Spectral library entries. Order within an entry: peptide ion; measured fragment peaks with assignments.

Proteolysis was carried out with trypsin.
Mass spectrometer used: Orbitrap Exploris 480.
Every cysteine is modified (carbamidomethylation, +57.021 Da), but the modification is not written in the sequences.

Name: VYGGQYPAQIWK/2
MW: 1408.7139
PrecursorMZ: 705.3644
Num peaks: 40
120.081 5
129.102 10 y1-H2O
136.076 72 Y immonium
147.113 8 y1
159.092 8 W immonium
186.087 5 internal-GQ
221.092 6 internal-YG
235.144 59 a2
243.109 11 internal-GGQ
247.108 5
263.139 16 b2
275.172 4
295.141 5
297.156 24 internal-PAQ
320.161 5 b3
333.192 15 y2
361.151 4
378.177 4
382.245 5
406.172 13 internal-YGGQ
410.240 14 internal-PAQI
446.276 8 y3
460.219 10 internal-QYPA
524.212 5
573.304 4
574.339 7 y4
596.319 7 internal-PAQIW
645.373 6 y5
701.384 5
702.320 6
742.424 100 y6
798.378 4
815.404 13
905.487 44 y7
1016.523 7 y8-NH3
1090.567 14 y9
1093.579 4
1130.566 8 y10-NH3
1147.589 76 y10
1310.652 9 y11
Estimated confidence: 0.99

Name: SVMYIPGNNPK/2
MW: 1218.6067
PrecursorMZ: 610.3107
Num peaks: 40
110.071 3
120.081 3
129.102 18 y1-H2O
130.086 4 y1-NH3
136.076 11 Y immonium
147.113 15 y1
159.113 18 a2
175.119 3
187.108 17 b2
244.166 3 y2
249.160 3
255.150 6
263.106 4
267.117 13 internal-MY-CO
272.176 46
273.127 6
292.166 10
295.111 11 internal-MY
300.171 30
310.176 98
318.148 18 b3
358.209 3 y3
366.141 3
383.167 12 internal-PGNN
423.260 11
453.217 3 a4
463.236 5
481.210 5 b4
529.272 4 y5
592.316 3
608.315 3
626.325 100 y6
659.348 6
739.409 18 y7
741.389 3
788.389 7
871.426 4
902.473 11 y8
1006.445 9
1033.512 9 y9
Estimated confidence: 0.99

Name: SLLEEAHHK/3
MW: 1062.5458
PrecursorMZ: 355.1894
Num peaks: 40
110.071 54 H immonium
120.081 33
129.102 54 y1-H2O
130.086 23 y1-NH3
136.076 39
147.113 29 y1
173.128 100 a2
175.119 15
197.165 7
199.181 17
215.139 24
243.134 9
251.150 10
266.162 11 y2-H2O
284.172 17 y2
285.010 24
296.135 8
300.179 14
311.146 14
328.235 7
338.146 8 internal-EAH
376.275 20
401.239 15
421.220 8
432.725 6
447.232 29
462.293 6
492.268 10 y4
519.267 15
539.339 14
546.299 23
573.304 8
603.297 8 y5-H2O
621.310 31 y5
683.356 20
709.410 11
732.345 22 y6-H2O
750.351 31 y6
918.552 17
1065.620 9
Estimated confidence: 0.99